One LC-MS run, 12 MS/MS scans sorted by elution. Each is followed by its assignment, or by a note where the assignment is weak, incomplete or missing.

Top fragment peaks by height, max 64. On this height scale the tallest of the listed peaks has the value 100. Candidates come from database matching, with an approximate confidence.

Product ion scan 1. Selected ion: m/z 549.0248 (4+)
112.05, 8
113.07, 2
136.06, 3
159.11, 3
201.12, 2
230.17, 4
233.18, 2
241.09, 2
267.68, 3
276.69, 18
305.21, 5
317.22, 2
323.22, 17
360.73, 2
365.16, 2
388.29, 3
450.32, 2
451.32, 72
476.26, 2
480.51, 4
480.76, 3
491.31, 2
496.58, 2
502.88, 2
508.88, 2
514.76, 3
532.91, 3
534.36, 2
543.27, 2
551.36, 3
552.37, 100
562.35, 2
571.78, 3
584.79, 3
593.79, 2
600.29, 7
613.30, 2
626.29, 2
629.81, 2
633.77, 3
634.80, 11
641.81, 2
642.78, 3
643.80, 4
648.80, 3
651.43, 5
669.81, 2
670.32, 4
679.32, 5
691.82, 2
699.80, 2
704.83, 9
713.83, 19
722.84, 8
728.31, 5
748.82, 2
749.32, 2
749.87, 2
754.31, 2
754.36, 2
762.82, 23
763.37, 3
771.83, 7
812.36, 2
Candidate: (tmtpro)-ASSHSSQS(ph)QGGGSVTK(tmtpro) (prob. 20%) or (tmtpro)-ASSHS(ph)SQSQGGGSVTK(tmtpro) (prob. 20%) or (tmtpro)-ASSHSS(ph)QSQGGGSVTK(tmtpro) (prob. 15%) or (tmtpro)-AS(ph)SHSSQSQGGGSVTK(tmtpro) (prob. 10%) or something unlisted (prob. 35%)
Localization is not certain.
What each peak is (best match): 451.32 -> y1, 552.37 -> y2, 276.69 -> y2++, 651.43 -> y3, 642.78 -> b9++, 699.80 -> b11++, 728.31 -> b12++, 771.83 -> b13++, 534.36 -> y2-H2O, 267.68 -> y2-H2O++, 317.22 -> y3-H2O++, 360.73 -> y4-H2O++, 593.79 -> b9-H3PO4++, 633.77 -> b9-H2O++, 679.32 -> b12-H3PO4++, 722.84 -> b13-H3PO4++, 762.82 -> b13-H2O++, 812.36 -> b14-H2O++, 201.12 -> int. VT, 305.21 -> whole tag

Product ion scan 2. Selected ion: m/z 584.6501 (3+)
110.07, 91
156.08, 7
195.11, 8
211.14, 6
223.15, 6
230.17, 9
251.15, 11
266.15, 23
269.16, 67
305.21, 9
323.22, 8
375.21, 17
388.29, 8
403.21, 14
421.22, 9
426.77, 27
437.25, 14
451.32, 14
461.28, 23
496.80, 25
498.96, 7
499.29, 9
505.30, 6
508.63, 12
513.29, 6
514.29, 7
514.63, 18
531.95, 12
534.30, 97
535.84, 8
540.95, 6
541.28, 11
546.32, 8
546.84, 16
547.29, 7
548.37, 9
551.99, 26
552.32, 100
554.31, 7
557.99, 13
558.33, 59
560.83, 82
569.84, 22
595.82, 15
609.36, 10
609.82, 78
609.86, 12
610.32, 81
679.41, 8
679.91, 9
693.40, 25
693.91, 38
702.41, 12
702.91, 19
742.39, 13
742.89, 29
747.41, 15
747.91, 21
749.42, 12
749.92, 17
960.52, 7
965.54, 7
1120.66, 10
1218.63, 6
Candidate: (tmtpro)-K(tmtpro)DS(ph)AQPPAHL (prob. 99%)
Formula: C62[13C]14H125N16[15N]4O24P
Calculated mass: 1750.9264 Da
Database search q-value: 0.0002
What each peak is: 269.16 -> y2, 437.25 -> y4, 534.30 -> y5, 426.77 -> b2++, 1218.63 -> b5, 609.82 -> b5++, 742.39 -> b8++, 251.15 -> y2-H2O, 461.28 -> b3-H3PO4++, 496.80 -> b4-H3PO4++, 1120.66 -> b5-H3PO4, 560.83 -> b5-H3PO4++, 609.36 -> b6-H3PO4++, 693.40 -> b8-H3PO4++, 551.99 -> precursor-H3PO4+++, 195.11 -> int. PP, 266.15 -> int. PPA, 403.21 -> int. PPAH, 110.07 -> imm H, 305.21 -> whole tag, 609.86 -> b6-H3PO4++ isotope, 610.32 -> b5++ isotope, 693.91 -> b8-H3PO4++ isotope

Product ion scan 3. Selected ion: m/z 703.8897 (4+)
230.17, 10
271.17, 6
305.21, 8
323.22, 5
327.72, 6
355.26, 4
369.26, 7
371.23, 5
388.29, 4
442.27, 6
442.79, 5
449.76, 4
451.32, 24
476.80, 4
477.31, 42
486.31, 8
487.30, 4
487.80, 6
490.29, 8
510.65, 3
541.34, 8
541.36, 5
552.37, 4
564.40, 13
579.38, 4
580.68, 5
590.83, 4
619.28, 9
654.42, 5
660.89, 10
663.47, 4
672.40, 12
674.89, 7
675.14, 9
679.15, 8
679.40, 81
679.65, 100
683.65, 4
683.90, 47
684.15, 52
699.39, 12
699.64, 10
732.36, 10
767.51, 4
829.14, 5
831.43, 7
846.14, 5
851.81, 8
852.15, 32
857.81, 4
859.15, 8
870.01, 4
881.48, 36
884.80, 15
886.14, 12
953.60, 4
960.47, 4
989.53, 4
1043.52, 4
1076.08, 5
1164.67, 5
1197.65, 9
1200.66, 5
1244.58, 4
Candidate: (tmtpro)-K(tmtpro)FS(ph)PTQDRPESSTVLK(tmtpro) (prob. 98%)
Formula: C103[13C]21H206N25[15N]6O39P
Calculated mass: 2811.5353 Da
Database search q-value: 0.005
Peptide ends: one end was not made by the enzyme
What each peak is: 451.32 -> y1, 564.40 -> y2, 663.47 -> y3, 1164.67 -> y8, 660.89 -> y9++, 881.48 -> y13++, 369.26 -> b1++, 442.79 -> b2++, 989.53 -> y15-H3PO4++, 953.60 -> b3-H3PO4, 477.31 -> b3-H3PO4++, 1076.08 -> b14-H3PO4++, 679.40 -> precursor-H3PO4++++, 699.39 -> precursor-H2O++++, 699.64 -> precursor-NH3++++, 305.21 -> whole tag, 679.65 -> precursor-H3PO4++++ isotope

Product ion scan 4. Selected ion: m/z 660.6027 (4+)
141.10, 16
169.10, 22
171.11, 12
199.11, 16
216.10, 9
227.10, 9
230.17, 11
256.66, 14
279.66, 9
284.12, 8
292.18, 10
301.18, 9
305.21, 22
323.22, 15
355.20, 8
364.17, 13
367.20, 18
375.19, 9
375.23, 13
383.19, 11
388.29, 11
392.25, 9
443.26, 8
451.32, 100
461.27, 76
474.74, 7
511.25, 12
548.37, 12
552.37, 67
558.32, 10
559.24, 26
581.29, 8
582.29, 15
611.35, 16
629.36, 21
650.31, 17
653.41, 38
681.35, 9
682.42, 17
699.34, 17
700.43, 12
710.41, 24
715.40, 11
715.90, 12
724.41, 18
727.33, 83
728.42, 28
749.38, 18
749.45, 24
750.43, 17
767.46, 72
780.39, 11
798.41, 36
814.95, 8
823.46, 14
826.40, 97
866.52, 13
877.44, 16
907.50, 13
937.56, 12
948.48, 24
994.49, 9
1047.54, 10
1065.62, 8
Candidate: (tmtpro)-SS(ph)PAVPAPTPEGVQAVNTTK(tmtpro) (prob. 98%)
Formula: C100[13C]14H190N25[15N]4O39P
Calculated mass: 2638.3864 Da
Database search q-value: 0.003
Peptide ends: one end was not made by the enzyme
What each peak is: 451.32 -> y1, 552.37 -> y2, 653.41 -> y3, 767.46 -> y4, 866.52 -> y5, 937.56 -> y6, 1065.62 -> y7, 724.41 -> y11++, 823.46 -> y13++, 907.50 -> y15++, 392.25 -> b1, 559.24 -> b2, 727.33 -> b4, 826.40 -> b5, 994.49 -> b7, 749.45 -> y4-H2O, 750.43 -> y4-NH3, 375.23 -> y4-H2O++, 715.40 -> y11-H2O++, 715.90 -> y11-NH3++, 814.95 -> y13-NH3++, 461.27 -> b2-H3PO4, 558.32 -> b3-H3PO4, 629.36 -> b4-H3PO4, 728.42 -> b5-H3PO4, 699.34 -> a4, 798.41 -> a5, 141.10 -> int. PA-CO, 169.10 -> int. PA, 171.11 -> int. AV, 199.11 -> int. PT, 216.10 -> int. NT, 227.10 -> int. PE, 284.12 -> int. PEG, 367.20 -> int. PAPT, 383.19 -> int. PEGV, 511.25 -> int. PEGVQ, 581.29 -> int. PTPEGV, 582.29 -> int. PEGVQA, 305.21 -> whole tag

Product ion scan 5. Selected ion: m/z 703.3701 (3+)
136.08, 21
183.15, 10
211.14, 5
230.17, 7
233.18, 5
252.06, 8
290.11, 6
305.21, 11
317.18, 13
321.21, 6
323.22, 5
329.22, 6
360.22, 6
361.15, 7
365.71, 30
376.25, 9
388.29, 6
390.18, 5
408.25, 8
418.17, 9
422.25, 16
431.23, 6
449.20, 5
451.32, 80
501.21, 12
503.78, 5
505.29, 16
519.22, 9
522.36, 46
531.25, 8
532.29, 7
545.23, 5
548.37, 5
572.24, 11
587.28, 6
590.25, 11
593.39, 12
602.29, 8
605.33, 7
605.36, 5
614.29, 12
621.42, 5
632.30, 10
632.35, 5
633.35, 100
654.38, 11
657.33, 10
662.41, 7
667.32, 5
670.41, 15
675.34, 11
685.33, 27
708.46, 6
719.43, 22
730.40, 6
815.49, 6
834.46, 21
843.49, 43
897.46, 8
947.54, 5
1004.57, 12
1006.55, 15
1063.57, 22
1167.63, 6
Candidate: (tmtpro)-AEQPLYGLDGS(ph)AAK(tmtpro) (prob. 99%)
Formula: C78[13C]14H149N18[15N]4O31P
Calculated mass: 2107.0848 Da
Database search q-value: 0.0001
What each peak is: 451.32 -> y1, 522.36 -> y2, 593.39 -> y3, 376.25 -> b1, 505.29 -> b2, 633.35 -> b3, 730.40 -> b4, 843.49 -> b5, 1006.55 -> b6, 1063.57 -> b7, 662.41 -> y4-H3PO4, 719.43 -> y5-H3PO4, 360.22 -> y5-H3PO4++, 834.46 -> y6-H3PO4, 947.54 -> y7-H3PO4, 1004.57 -> y8-H3PO4, 1167.63 -> y9-H3PO4, 605.36 -> a3, 815.49 -> a5, 183.15 -> int. PL-CO, 211.14 -> int. PL, 431.23 -> int. PLYG, 449.20 -> int. YGLD, 136.08 -> imm Y, 305.21 -> whole tag

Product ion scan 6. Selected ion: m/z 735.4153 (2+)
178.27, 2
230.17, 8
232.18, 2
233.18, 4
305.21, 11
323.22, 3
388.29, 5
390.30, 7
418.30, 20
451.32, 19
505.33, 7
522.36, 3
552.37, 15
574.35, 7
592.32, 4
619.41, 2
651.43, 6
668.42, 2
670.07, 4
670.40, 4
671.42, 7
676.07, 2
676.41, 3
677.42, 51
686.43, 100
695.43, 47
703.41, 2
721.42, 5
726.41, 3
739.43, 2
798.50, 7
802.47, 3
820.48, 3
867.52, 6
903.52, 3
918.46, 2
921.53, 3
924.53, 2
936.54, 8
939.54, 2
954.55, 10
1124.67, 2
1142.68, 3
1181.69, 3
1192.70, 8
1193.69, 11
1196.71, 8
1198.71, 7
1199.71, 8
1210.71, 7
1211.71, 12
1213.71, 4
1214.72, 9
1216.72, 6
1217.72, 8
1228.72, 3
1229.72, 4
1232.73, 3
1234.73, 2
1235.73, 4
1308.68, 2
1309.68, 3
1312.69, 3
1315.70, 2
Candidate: (tmtpro)-LSS(ph)FVTK(tmtpro) (prob. 99%)
Formula: C52[13C]14H111N10[15N]4O20P
Calculated mass: 1468.8188 Da
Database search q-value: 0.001
What each peak is: 451.32 -> y1, 552.37 -> y2, 651.43 -> y3, 798.50 -> y4, 418.30 -> b1, 505.33 -> b2, 918.46 -> b5, 867.52 -> y5-H3PO4, 954.55 -> y6-H3PO4, 574.35 -> b3-H3PO4, 721.42 -> b4-H3PO4, 820.48 -> b5-H3PO4, 921.53 -> b6-H3PO4, 390.30 -> a1, 686.43 -> precursor-H3PO4++, 726.41 -> precursor-H2O++, 305.21 -> whole tag

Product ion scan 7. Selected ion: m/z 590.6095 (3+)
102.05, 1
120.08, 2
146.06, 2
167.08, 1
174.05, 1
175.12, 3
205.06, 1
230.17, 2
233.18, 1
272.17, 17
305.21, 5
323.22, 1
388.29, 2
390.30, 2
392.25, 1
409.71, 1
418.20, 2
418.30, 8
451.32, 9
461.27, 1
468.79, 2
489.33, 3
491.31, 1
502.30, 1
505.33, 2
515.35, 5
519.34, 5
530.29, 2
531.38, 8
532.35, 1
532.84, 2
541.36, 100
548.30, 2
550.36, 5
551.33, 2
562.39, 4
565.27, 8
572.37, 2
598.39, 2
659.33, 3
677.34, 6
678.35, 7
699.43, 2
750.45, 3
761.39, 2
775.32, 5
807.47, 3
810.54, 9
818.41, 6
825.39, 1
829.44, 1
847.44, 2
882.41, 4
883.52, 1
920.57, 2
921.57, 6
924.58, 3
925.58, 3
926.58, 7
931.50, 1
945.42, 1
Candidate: (tmtpro)-SS(ph)SELGM(ox)IFNER (prob. 65%) or (tmtpro)-SSS(ph)ELGM(ox)IFNER (prob. 30%)
Localization is not certain.
What each peak is (best match): 175.12 -> y1, 418.20 -> y3, 565.27 -> y4, 678.35 -> y5, 825.39 -> y6, 882.41 -> y7, 392.25 -> b1, 775.32 -> b4, 945.42 -> b6, 761.39 -> y6-CH4SO, 818.41 -> y7-CH4SO, 931.50 -> y8-CH4SO, 461.27 -> b2-H3PO4, 548.30 -> b3-H3PO4, 677.34 -> b4-H3PO4, 847.44 -> b6-H3PO4, 102.05 -> imm E, 120.08 -> imm F, 305.21 -> whole tag

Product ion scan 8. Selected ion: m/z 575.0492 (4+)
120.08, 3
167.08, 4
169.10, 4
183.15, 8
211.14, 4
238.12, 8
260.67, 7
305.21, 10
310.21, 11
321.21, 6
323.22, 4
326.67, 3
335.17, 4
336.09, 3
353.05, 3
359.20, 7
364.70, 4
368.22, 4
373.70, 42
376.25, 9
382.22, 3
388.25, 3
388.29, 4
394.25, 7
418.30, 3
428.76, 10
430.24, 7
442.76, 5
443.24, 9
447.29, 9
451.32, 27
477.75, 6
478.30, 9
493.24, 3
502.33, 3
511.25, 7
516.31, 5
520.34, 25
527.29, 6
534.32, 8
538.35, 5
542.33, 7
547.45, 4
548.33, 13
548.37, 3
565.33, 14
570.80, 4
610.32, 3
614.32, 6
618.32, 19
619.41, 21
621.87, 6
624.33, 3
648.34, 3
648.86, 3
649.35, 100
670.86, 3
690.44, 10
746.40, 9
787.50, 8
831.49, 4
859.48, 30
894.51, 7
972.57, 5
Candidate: (tmtpro)-AASDPLLSSVS(ph)PAVS(ph)K(tmtpro) (prob. 98%)
Formula: C82[13C]14H165N19[15N]4O36P2
Calculated mass: 2296.1614 Da
What each peak is: 451.32 -> y1, 618.32 -> y2, 359.20 -> y3++, 443.24 -> y5++, 376.25 -> b1, 447.29 -> b2, 534.32 -> b3, 649.35 -> b4, 746.40 -> b5, 859.48 -> b6, 972.57 -> b7, 520.34 -> y2-H3PO4, 260.67 -> y2-H3PO4++, 619.41 -> y3-H3PO4, 310.21 -> y3-H3PO4++, 690.44 -> y4-H3PO4, 787.50 -> y5-H3PO4, 394.25 -> y5-H3PO4++, 477.75 -> y6-H3PO4++, 527.29 -> y7-H3PO4++, 614.32 -> y9-H3PO4++, 670.86 -> y10-H3PO4++, 516.31 -> b3-H2O, 831.49 -> a6, 169.10 -> int. PA, 183.15 -> int. PL-CO, 211.14 -> int. PL, 336.09 -> int. S(ph)PA, 305.21 -> whole tag

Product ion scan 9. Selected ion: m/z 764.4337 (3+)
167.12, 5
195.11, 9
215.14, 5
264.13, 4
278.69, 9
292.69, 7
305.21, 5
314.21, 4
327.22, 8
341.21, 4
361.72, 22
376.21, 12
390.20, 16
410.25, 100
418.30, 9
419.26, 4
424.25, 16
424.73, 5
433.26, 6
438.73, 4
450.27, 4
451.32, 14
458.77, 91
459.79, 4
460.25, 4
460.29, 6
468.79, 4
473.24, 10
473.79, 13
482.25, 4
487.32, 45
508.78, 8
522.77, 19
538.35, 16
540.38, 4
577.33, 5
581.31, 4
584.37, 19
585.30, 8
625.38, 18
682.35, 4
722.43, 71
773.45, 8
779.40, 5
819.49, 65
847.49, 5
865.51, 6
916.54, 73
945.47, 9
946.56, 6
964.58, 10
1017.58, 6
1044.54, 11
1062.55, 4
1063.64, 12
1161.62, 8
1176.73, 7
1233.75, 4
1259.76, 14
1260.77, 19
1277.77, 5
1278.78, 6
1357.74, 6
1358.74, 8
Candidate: (tmtpro)-IS(ph)PPPSVVLTPPPSSK(tmtpro) (prob. 99%)
Formula: C90[13C]14H174N19[15N]4O31P
Calculated mass: 2290.2835 Da
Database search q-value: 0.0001
What each peak is: 451.32 -> y1, 538.35 -> y2, 625.38 -> y3, 722.43 -> y4, 361.72 -> y4++, 819.49 -> y5, 410.25 -> y5++, 916.54 -> y6, 458.77 -> y6++, 1017.58 -> y7, 418.30 -> b1, 585.30 -> b2, 682.35 -> b3, 779.40 -> b4, 1062.55 -> b7, 1161.62 -> b8, 487.32 -> b2-H3PO4, 584.37 -> b3-H3PO4, 865.51 -> b6-H3PO4, 945.47 -> b6-H2O, 964.58 -> b7-H3PO4, 1044.54 -> b7-H2O, 1063.64 -> b8-H3PO4, 1176.73 -> b9-H3PO4, 1277.77 -> b10-H3PO4, 1357.74 -> b10-H2O, 167.12 -> int. PP-CO, 195.11 -> int. PP, 215.14 -> int. LT, 314.21 -> int. VLT, 577.33 -> int. PPPSVV, 305.21 -> whole tag, 1278.78 -> b10-H3PO4 isotope, 1358.74 -> b10-H2O isotope

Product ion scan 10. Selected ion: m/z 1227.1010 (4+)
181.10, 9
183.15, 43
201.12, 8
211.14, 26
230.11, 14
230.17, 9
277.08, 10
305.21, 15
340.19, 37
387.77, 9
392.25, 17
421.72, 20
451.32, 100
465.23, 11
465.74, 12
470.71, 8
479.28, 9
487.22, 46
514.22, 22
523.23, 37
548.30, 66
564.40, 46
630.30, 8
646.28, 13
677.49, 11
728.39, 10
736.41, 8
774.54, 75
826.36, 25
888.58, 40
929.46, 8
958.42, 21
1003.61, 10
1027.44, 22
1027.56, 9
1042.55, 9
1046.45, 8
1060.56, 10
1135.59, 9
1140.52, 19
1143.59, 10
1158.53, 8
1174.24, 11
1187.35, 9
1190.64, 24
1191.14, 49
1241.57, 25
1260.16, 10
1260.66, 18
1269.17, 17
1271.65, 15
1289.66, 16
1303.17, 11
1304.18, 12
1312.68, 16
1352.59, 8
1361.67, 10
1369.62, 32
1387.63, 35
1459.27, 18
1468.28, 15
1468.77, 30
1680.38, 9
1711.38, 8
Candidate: (tmtpro)-SSS(ph)PTNSLTQPIEM(ox)PTLSSS(ph)PTEERPTVGPGQQDNPLLK(tmtpro) (prob. 55%) or (tmtpro)-SSS(ph)PTNSLTQPIEM(ox)PTLS(ph)SSPTEERPTVGPGQQDNPLLK(tmtpro) (prob. 15%) or (tmtpro)-SSS(ph)PTNSLTQPIEM(ox)PTLSS(ph)SPTEERPTVGPGQQDNPLLK(tmtpro) (prob. 10%) or (tmtpro)-SSS(ph)PTNSLTQPIEM(ox)PT(ph)LSSSPTEERPTVGPGQQDNPLLK(tmtpro) (prob. 5%) or something unlisted (prob. 15%)
Localization is not certain.
What each peak is (best match): 451.32 -> y1, 564.40 -> y2, 677.49 -> y3, 774.54 -> y4, 387.77 -> y4++, 888.58 -> y5, 1003.61 -> y6, 1190.64 -> y19++, 392.25 -> b1, 479.28 -> b2, 646.28 -> b3, 958.42 -> b6, 1158.53 -> b8, 1387.63 -> b10, 548.30 -> b3-H3PO4, 826.36 -> b5-H2O, 1027.44 -> b7-H2O, 1060.56 -> b8-H3PO4, 1140.52 -> b8-H2O, 1241.57 -> b9-H2O, 1289.66 -> b10-H3PO4, 1369.62 -> b10-H2O, 183.15 -> int. PI-CO, 201.12 -> int. SL, 211.14 -> int. PI, 230.11 -> int. TQ, 277.08 -> int. EM(ox), 340.19 -> int. PIE, 487.22 -> int. PIEM(ox), 305.21 -> whole tag, 1191.14 -> y19++ isotope

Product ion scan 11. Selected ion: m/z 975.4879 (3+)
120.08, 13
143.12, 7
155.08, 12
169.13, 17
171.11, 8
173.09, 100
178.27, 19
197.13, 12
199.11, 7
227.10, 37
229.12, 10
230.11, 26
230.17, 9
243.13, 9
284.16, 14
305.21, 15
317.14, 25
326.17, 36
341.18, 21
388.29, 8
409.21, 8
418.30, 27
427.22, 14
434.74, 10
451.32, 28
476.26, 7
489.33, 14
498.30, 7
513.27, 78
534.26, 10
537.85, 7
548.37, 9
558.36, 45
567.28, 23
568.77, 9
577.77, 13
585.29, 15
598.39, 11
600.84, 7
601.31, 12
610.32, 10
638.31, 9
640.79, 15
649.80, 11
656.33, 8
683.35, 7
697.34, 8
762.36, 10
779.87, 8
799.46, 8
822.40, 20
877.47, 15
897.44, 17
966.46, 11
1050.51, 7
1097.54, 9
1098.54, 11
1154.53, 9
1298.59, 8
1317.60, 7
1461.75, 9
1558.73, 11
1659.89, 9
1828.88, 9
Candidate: (tmtpro)-LAS(ph)PSGSTSSGLEVVAPEVTSAPVSGPG (prob. 90%)
Formula: C116[13C]7H204N29[15N]2O48P
Calculated mass: 2923.4388 Da
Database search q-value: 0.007
Peptide ends: one end was not made by the enzyme
What each peak is: 173.09 -> y2, 230.11 -> y3, 317.14 -> y4, 513.27 -> y6, 1097.54 -> y12, 418.30 -> b1, 489.33 -> b2, 656.33 -> b3, 897.44 -> b6, 1558.73 -> b13, 155.08 -> y2-H2O, 558.36 -> b3-H3PO4, 822.40 -> b5-H2O, 799.46 -> b6-H3PO4, 966.46 -> b7-H2O, 1154.53 -> b9-H2O, 1298.59 -> b11-H2O, 143.12 -> int. GL-CO, 169.13 -> int. PV-CO, 171.11 -> int. GL, 197.13 -> int. PV, 199.11 -> int. PE-CO, 227.10 -> int. PE, 229.12 -> int. EV, 243.13 -> int. LE, 284.16 -> int. PVS, 326.17 -> int. PEV, 341.18 -> int. PVSG, 427.22 -> int. PEVT, 585.29 -> int. PEVTSA, 305.21 -> whole tag, 1098.54 -> y12 isotope

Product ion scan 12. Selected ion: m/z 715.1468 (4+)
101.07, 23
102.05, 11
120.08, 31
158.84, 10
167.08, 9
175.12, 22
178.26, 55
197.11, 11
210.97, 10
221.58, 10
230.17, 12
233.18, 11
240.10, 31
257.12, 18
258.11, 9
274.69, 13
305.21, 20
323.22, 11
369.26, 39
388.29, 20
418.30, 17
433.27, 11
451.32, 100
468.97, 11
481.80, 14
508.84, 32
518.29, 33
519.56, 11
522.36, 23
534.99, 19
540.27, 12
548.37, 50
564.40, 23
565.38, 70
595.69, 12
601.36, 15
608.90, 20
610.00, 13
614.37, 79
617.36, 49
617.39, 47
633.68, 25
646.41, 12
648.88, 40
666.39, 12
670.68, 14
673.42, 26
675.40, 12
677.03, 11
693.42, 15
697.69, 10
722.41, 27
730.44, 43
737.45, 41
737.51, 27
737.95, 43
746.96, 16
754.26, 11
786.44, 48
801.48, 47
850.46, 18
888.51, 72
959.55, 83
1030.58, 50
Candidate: (tmtpro)-K(tmtpro)PS(ph)LLSEQQQAASALVETIR (prob. 95%)
Formula: C109[13C]14H212N29[15N]4O41P
Calculated mass: 2856.5607 Da
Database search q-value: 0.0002
What each peak is: 175.12 -> y1, 518.29 -> y4, 617.36 -> y5, 730.44 -> y6, 801.48 -> y7, 888.51 -> y8, 959.55 -> y9, 1030.58 -> y10, 737.51 -> b1, 369.26 -> b1++, 614.37 -> b5++, 722.41 -> b7++, 786.44 -> b8++, 850.46 -> b9++, 508.84 -> b4-H3PO4++, 565.38 -> b5-H3PO4++, 608.90 -> b6-H3PO4++, 648.88 -> b6-H2O++, 673.42 -> b7-H3PO4++, 737.45 -> b8-H3PO4++, 240.10 -> int. EQ-H2O, 257.12 -> int. QQ, 258.11 -> int. EQ, 101.07 -> imm Q, 102.05 -> imm E, 305.21 -> whole tag, 737.95 -> b8-H3PO4++ isotope

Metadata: Sample conditions: fraction: 1. Enzyme used for proteolysis: trypsin. Fragmentation was done with HCD.